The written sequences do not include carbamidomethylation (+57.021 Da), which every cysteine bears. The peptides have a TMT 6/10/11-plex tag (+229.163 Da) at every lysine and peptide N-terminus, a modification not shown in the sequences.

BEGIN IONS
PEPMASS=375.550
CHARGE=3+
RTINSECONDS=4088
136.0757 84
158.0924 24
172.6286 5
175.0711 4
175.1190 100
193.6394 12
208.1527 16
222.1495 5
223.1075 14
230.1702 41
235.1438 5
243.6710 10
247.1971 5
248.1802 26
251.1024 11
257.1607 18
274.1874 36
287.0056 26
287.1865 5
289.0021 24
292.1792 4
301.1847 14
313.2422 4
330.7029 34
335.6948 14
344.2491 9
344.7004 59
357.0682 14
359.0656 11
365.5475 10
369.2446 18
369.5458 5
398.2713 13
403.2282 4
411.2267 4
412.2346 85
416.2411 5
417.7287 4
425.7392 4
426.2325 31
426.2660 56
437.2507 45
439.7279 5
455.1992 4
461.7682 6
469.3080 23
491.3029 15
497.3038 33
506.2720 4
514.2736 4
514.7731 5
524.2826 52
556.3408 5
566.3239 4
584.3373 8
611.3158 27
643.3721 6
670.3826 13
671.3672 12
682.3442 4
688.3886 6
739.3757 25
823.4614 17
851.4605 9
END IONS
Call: RGASSYVR (99%)
Elemental formula: C45[13C]4H82N15[15N]O14 | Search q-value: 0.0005 | Taxon: Homo sapiens | Order not shown by the fragments: none
Annotated peaks: immonium Y = 136.0757, y1-NH3+ = 158.0924, int. SS = 175.0711, y1+ = 175.1190, b1++ = 193.6394, b2++ = 222.1495, int. SY-CO = 223.1075, cleaved tag = 230.1702, int. SY = 251.1024, y2-NH3+ = 257.1607, y2+ = 274.1874, b4-H2O++ = 292.1792, b4++ = 301.1847, b5-H2O++ = 335.6948, b5++ = 344.7004, precursor-H2O+++ = 369.5458, b6++ = 426.2325, b2-NH3+ = 426.2660, y3+ = 437.2507, b3-NH3+ = 497.3038, y4-H2O+ = 506.2720, y4+ = 524.2826, b4-NH3+ = 584.3373, y5+ = 611.3158, b5-H2O+ = 670.3826, b5-NH3+ = 671.3672, b5+ = 688.3886, y7+ = 739.3757, a6+ = 823.4614, b6+ = 851.4605

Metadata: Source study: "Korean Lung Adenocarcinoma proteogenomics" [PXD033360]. The origin of the sample is Homo sapiens. Recorded for this sample: material: lung tissue; clinical group: never-smoker lung adenocarcinoma without EGFR or ALK alteration; extract: tryptic peptides, high-pH reversed-phase fraction, global proteome; fraction: 7. enzyme=trypsin. Which instrument and fragmentation? Q Exactive and HCD.